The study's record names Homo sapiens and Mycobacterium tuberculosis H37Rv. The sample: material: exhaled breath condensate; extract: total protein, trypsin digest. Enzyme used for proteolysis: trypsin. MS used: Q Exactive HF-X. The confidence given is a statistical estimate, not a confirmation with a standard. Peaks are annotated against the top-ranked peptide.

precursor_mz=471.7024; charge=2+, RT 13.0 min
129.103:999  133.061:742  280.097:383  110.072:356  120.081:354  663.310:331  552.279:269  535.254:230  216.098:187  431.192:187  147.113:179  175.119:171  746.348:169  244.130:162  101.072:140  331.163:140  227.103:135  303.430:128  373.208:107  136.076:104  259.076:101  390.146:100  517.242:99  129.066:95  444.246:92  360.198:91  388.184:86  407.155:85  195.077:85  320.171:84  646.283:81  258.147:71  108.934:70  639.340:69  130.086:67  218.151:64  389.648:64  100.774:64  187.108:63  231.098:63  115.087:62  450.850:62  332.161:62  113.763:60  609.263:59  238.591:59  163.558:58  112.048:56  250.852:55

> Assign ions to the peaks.
101.072 Q immonium; 120.081 F immonium; 133.061 y(1); 216.098 y(2)-CH4SO; 227.103 b(2)-NH3; 244.130 b(2); 280.097 y(2); 331.163 b(3); 332.161 b(6)^2; 388.184 b(4); 390.146 y(3)-H2O; 407.155 int(DSGF); 517.242 b(5)-H2O; 535.254 b(5); 646.283 b(6)-NH3; 663.310 b(6); 746.348 b(7)-CH4SO

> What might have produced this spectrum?
KDSGFQM(ox)N (prob. 99%)

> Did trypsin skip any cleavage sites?
It contains 1, located after K1.

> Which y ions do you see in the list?
y1 and y2.

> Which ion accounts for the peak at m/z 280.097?
m/z 280.097 is assigned as y(2), that is, the last 2 residues (MN), charge 1+.